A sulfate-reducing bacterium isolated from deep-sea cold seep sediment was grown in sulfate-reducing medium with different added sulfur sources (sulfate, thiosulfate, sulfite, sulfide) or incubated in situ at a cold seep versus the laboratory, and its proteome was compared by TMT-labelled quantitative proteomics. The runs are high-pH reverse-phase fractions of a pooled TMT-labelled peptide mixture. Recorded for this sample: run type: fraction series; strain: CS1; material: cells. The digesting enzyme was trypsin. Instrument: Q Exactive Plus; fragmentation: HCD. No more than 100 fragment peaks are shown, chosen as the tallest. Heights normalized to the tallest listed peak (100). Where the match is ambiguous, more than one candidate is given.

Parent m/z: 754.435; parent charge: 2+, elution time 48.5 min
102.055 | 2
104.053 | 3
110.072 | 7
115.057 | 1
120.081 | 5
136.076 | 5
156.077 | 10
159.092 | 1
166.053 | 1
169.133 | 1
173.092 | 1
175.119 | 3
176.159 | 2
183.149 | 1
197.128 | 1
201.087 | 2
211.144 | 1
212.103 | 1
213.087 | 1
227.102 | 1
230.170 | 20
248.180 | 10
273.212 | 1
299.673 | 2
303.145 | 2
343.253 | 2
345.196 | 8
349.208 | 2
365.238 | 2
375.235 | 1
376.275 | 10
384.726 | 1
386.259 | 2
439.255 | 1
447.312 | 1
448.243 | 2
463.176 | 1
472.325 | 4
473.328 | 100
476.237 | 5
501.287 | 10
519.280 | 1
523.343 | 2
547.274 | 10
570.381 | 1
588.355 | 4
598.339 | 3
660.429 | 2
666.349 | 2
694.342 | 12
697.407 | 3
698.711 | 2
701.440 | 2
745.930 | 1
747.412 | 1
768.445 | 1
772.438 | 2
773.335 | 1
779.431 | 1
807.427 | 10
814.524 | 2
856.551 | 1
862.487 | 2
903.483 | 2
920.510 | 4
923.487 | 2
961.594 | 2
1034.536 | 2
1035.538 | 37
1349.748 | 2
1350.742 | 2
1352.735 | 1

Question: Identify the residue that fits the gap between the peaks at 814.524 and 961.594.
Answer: The observed gap, 147.070, agrees with the residue mass of phenylalanine (F), 147.068.

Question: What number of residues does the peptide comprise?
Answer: A total of 9 residues.

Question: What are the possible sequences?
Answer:
1. (+229.16)-DMAFIIDPK(+229.16) (prob. 99%)

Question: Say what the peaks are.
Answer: 376.275: y1 | 473.328: y2 | 588.355: y3 | 701.440: y4 | 814.524: y5 | 961.594: y6 | 345.196: b1 | 476.237: b2 | 547.274: b3 | 694.342: b4 | 807.427: b5 | 920.510: b6 | 1035.538: b7 | 448.243: a2 | 519.280: a3 | 666.349: a4 | 779.431: a5 | 213.087: internal DP | 439.255: internal IIDP | 104.053: imm(M) | 120.081: imm(F) | 230.170: tag ion